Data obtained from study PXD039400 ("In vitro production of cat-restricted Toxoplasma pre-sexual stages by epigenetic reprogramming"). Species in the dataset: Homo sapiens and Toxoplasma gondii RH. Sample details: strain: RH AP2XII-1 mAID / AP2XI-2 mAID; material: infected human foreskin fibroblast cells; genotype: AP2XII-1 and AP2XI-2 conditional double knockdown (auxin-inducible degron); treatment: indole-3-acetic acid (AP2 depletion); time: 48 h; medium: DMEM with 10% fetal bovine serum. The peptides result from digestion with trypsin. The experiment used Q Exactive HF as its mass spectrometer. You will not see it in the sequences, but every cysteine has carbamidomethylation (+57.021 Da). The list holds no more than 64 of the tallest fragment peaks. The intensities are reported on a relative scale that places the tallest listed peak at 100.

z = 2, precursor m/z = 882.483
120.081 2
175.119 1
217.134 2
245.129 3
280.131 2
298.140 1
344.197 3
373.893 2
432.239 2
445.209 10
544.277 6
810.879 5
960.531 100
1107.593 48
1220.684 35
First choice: [Acetyl]-ASPFVLFPPSFFLPR (confident, 99%)
Mods: acetylation on the N-terminus | Chemical formula: C90H126N18O19 | Monoisotopic mass: 1762.9447 Da | Intensity explained: 97% | Bond coverage: 7 of 14 | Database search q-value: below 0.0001 | Protein: DnaJ domain-containing protein (BN1205_046040, V4ZCU3) | Position in protein: 2-16 | Neutral mass: 1762.951 Da | Residues whose order the peaks leave open: A1-P3, P9-P14
Peak identities:
  175.12 y1
  432.24 y7++
  960.53 y8
  1107.59 y9
  1220.68 y10
  298.14 b3
  445.21 b4
  544.28 b5
  280.13 b3-H2O
  217.13 int. PF-CO
  245.13 int. PF
  344.20 int. PFV
  120.08 Imm-F